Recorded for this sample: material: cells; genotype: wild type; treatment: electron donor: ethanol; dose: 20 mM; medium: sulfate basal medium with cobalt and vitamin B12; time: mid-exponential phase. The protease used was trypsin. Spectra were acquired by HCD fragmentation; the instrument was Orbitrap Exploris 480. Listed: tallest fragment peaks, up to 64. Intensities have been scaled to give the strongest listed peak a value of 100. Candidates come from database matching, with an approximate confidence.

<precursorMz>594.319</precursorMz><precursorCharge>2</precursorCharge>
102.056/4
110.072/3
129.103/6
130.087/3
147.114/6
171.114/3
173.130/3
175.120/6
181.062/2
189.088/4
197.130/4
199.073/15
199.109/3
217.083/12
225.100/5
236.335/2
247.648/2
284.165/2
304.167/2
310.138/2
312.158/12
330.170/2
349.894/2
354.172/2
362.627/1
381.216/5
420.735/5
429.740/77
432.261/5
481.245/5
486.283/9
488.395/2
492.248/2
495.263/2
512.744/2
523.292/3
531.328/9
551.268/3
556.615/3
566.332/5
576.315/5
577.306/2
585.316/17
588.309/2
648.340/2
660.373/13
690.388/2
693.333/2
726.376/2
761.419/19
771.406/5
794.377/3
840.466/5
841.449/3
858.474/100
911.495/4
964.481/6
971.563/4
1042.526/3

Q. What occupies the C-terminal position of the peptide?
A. R, arginine.

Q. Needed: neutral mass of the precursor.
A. It comes to 1186.623 Da, via (m/z − 1.00728) × 2.

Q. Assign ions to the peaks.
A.
- 858.474: y(7)
- 429.740: y(7)^2+
- 761.419: y(6)
- 585.316: parent-H2O^2+
- 199.073: b(2)-H2O
- 660.373: y(5)
- 217.083: b(2)
- 312.158: b(3)-H2O
- 486.283: y(8)^2+
- 531.328: y(4)
- 175.120: y(1)
- 840.466: y(7)-H2O
- 381.216: y(6)^2+
- 432.261: y(3)
- 420.735: y(7)-H2O^2+
- 102.056: a(1)
- 971.563: y(8)
- 189.088: a(2)
- 841.449: y(7)-NH3
- 199.109: int(PT)
- 171.114: int(PT-CO)
- 330.170: b(3)
- 304.167: y(2)

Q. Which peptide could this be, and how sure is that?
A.
1. ESLPTEVKER (prob. 0.99)

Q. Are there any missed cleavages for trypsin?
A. Yes; the enzyme missed 1, after K8.

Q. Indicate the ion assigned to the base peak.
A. m/z 858.474 is y(7): the last 7 residues (PTEVKER), charge 1+.